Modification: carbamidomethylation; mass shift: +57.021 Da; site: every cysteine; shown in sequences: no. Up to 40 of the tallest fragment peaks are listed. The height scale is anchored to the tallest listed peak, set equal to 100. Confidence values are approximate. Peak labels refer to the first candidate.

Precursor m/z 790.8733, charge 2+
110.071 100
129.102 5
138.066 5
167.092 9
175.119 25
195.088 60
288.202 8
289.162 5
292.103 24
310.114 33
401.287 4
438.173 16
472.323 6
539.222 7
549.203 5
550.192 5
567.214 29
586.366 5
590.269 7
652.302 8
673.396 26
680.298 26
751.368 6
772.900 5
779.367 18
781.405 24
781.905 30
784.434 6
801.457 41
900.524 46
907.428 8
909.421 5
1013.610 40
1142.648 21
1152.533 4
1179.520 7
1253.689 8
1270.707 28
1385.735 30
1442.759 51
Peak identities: 175.119 is y1, 909.421 is y8, 1152.533 is y10, 590.269 is y5-17
Possible sequences:
- ADEIDKTNSFPGMR - possible, 60%
Precursor neutral mass: 1579.732 Da
Probable co-eluting peptide: HGDQELVQSNAILR (2+), giving 195.088 is b2, 288.202 is y2, 310.114 is b3, 401.287 is y3, 438.173 is b4, 472.323 is y4, 567.214 is b5, 586.366 is y5, 673.396 is y6, 680.298 is b6, 779.367 is b7, 801.457 is y7, 900.524 is y8, 907.428 is b8, 1013.610 is y9, 1142.648 is y10, 1270.707 is y11, 1385.735 is y12, 1442.759 is y13

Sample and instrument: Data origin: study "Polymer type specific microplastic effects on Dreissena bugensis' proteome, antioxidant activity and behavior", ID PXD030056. Species sampled: Dreissena rostriformis bugensis. Conditions of this sample: material: digestive gland. Enzyme used for proteolysis: trypsin. Note that the instrument was Q Exactive HF-X.